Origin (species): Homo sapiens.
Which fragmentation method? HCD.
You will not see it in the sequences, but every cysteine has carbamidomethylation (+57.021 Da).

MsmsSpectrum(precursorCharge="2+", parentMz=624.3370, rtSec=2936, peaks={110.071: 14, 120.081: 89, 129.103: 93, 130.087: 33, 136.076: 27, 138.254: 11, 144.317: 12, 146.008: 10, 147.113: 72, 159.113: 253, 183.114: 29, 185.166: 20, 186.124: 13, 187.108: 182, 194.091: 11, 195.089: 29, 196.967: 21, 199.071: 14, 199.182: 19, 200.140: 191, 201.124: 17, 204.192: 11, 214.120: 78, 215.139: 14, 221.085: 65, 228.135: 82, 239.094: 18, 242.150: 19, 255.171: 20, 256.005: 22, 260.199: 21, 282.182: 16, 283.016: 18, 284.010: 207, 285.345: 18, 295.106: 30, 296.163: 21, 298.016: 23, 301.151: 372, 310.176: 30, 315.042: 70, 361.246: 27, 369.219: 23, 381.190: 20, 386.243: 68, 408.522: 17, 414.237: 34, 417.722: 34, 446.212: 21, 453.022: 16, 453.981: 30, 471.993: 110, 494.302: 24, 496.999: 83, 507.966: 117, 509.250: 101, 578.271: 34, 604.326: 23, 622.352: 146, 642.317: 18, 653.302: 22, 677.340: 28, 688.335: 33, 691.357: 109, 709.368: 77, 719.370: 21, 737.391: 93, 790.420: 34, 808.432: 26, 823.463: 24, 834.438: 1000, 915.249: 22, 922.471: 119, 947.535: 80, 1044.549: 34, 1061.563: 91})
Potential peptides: {"SVNLPDNFTLK": "confident"}
Modifications: none | Chemical formula: C56H90N14O18 | Monoisotopic mass: 1246.6558 Da | Precursor mass error: +3.0 ppm | Matched intensity: 62% | Bond coverage: 8 of 10 | Protein: Tryptophan 5-hydroxylase 1 (TPH1, P17752)
Peak identities:
ion	m/z
imm. F	120.081
y1-H2O	129.103
y1-NH3	130.087
y1	147.113
a2	159.113
int(VN-CO)	186.124
b2	187.108
int(NL-CO)	200.140
int(VN)	214.120
int(TL)	215.139
int(NL)	228.135
y2	260.199
b3	301.151
y3	361.246
a4	386.243
b4	414.237
y7²⁺	417.722
y5	622.352
int(PDNFTL)	688.335
y6-H2O	719.370
y6	737.391
y7	834.438
y8	947.535
y9-NH3	1044.549
y9	1061.563